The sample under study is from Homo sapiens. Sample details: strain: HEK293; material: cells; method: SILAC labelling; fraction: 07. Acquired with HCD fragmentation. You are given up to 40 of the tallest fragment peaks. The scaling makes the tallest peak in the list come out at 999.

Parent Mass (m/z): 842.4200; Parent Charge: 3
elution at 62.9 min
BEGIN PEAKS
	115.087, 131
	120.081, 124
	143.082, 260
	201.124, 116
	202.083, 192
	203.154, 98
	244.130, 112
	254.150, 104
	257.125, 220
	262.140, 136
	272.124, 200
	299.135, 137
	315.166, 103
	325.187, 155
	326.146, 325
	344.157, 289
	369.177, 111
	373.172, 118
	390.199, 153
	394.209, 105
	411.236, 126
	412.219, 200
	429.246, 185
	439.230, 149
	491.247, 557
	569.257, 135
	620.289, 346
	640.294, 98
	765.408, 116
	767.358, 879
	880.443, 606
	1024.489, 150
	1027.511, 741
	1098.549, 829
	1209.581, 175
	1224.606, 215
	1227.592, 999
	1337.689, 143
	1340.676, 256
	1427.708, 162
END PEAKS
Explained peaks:
- 262.140: y2 +DK
- 390.199: y3 +Q
- 491.247: y4 +T
- 620.289: y5 +E
- 767.358: y6 +F
- 880.443: y7 +I
- 1027.511: y8 +F
- 1227.592: y10 +EA
- 1340.676: y11 +L
- 244.130: y2-18
- 373.172: y3-17
- 1209.581: y10-18
- 115.087: int AA-28
- 143.082: int AA
- 201.124: int SL
- 202.083: int NS
- 257.125: int AAN
- 315.166: int NSL
- 344.157: int AANS
- 120.081: Imm-F
Top hit: [Carbamyl]-KQEREKAANSLEAFIFETQDK (prob. 0.90)
Elemental formula: C109H173N31O38
Residues the ladder does not order: K1-S10, E12-A13, D20-K21